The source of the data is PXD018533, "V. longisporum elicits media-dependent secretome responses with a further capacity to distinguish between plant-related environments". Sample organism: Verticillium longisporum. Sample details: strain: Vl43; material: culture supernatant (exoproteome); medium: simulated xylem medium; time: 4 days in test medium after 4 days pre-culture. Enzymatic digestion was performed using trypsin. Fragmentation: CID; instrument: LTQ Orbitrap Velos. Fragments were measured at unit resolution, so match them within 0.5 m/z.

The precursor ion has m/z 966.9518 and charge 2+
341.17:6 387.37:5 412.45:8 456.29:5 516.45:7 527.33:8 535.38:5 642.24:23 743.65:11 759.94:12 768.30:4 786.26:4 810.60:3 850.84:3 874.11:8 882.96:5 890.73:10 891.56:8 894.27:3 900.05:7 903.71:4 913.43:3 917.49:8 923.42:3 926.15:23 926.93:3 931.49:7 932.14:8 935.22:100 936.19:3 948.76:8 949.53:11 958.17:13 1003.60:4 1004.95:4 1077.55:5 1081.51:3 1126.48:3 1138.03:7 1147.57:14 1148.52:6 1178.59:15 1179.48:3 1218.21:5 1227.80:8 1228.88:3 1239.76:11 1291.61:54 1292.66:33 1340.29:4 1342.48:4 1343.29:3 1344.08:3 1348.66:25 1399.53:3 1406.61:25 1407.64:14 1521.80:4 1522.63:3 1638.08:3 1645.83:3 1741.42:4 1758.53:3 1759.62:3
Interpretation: APGADDN(+0.98)GSGSLM(+15.99)NLEVLR
Assignment confidence: near certain, 98%
Formula: C78H129N23O32S; Theoretical neutral mass: 1931.8895 Da; Precursor mass error: -0.2 ppm; Bond coverage: 12 of 18; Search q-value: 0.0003; Order not shown by the fragments: G3-D5, G8-S9, G10-S11, N14-L15, L18-R19
Peaks accounted for: 387.37 -> y_3, 412.45 -> b_5, 516.45 -> y_4, 527.33 -> b_6, 642.24 -> b_7, 743.65 -> y_6, 768.30 -> b_9-H2O, 786.26 -> b_9, 874.11 -> y_17-H2O++, 882.96 -> y_17++, 890.73 -> y_7, 913.43 -> b_11-NH3, 931.49 -> y_18++, 958.17 -> p-H2O++, 1003.60 -> y_8, 1147.57 -> y_10, 1148.52 -> y_10 M+1, 1291.61 -> y_12, 1292.66 -> y_12 M+1, 1399.53 -> b_15-H2O, 1406.61 -> y_13, 1407.64 -> y_13 M+1, 1521.80 -> y_14, 1522.63 -> y_14 M+1, 1645.83 -> b_17